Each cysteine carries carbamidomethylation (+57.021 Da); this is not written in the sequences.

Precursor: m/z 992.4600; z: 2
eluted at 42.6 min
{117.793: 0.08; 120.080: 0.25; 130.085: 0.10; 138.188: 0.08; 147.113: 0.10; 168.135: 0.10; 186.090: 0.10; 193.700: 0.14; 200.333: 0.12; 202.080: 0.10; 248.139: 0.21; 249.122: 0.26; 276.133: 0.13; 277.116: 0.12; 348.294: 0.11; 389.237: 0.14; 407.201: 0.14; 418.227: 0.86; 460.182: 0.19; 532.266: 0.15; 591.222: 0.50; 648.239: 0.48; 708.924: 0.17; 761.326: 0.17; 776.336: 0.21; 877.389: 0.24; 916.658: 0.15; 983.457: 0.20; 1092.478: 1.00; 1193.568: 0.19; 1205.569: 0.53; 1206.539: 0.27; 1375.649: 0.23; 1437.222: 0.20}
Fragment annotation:
- y1, 147.113
- y4, 418.227
- y5, 532.266
- y7, 776.336
- y8, 877.389
- y10, 1092.478
- y11, 1205.569
- y13, 1375.649
- b2, 276.133
- y1-NH3, 130.085
- b4-NH3, 460.182
- b5-NH3, 591.222
- b6-NH3, 648.239
- b7-NH3, 761.326
- a2, 248.139
- precursor-NH3(2+), 983.457
- SN internal, 202.080
- imm. F, 120.080
Putative peptide: QFSNMGLLSQTEDNPSSK selected as M+1
Probability correct: 90%
Runners-up: none in contention
Modifications: none; Chemical formula: C82H131N23O32S; Theoretical neutral mass: 1981.9051 Da; Bond coverage: 9 of 17; Protein: Trinucleotide repeat-containing gene 6B protein (TNRC6B, Q9UPQ9); Protein positions: 1065-1082; Species: Homo sapiens; Precursor neutral mass: 1982.905 Da (M+1 peak)

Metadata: Source species: Homo sapiens. The protein sample was treated with trypsin for digestion. Fragmented using HCD.